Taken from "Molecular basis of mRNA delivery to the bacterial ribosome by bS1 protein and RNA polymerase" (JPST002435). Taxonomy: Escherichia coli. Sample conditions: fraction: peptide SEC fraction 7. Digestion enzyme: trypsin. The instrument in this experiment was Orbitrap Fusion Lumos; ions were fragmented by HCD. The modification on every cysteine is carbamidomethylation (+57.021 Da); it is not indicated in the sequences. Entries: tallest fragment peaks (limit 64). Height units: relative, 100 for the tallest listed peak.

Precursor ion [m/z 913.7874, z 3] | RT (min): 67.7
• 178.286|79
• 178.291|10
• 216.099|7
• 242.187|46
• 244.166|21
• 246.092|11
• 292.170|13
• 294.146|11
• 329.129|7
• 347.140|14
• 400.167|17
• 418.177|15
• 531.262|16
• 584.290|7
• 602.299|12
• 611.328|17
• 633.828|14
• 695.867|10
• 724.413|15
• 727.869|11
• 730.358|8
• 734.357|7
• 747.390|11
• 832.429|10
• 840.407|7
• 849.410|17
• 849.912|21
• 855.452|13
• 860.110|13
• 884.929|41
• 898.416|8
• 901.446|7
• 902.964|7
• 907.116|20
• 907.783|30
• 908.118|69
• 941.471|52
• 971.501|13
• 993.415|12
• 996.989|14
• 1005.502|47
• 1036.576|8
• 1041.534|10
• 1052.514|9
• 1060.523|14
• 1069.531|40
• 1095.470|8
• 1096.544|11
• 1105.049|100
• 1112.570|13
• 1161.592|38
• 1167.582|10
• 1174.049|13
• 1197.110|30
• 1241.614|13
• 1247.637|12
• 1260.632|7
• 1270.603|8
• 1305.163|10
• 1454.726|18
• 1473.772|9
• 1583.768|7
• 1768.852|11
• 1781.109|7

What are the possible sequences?
MNTALAQQIANEGGVEAWMIAQQHK
Reliability: 0.99
Also possible: nothing close

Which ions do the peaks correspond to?
1105.049 is y20²⁺, 908.118 is p-NH3³⁺, 941.471 is y17²⁺, 1005.502 is y18²⁺, 884.929 is y16²⁺, 1069.531 is y19²⁺, 1161.592 is y21²⁺, 1197.110 is y22²⁺, 907.783 is p-H2O³⁺, 849.912 is y15²⁺ iso1, 1454.726 is y13, 611.328 is y5, 400.167 is b4-H2O, 849.410 is y15²⁺, 531.262 is b5, 724.413 is y6, 418.177 is b4, 347.140 is b3, 1060.523 is y19-H2O²⁺, 996.989 is y18-NH3²⁺, 1241.614 is y10, 1112.570 is y9, 971.501 is b9, 855.452 is y7, 1247.637 is y23²⁺, 602.299 is b6, 246.092 is b2, 1768.852 is y16, 1096.544 is y20-NH3²⁺, 727.869 is y13²⁺, 1041.534 is y8, 730.358 is b7, 584.290 is b6-H2O, 216.099 is internal NT, 329.129 is b3-H2O, 840.407 is b8-H2O, 1583.768 is y14

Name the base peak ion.
m/z 1105.049 represents y20²⁺, namely the last 20 residues (AQQIANEGGVEAWMIAQQHK), charge 2+.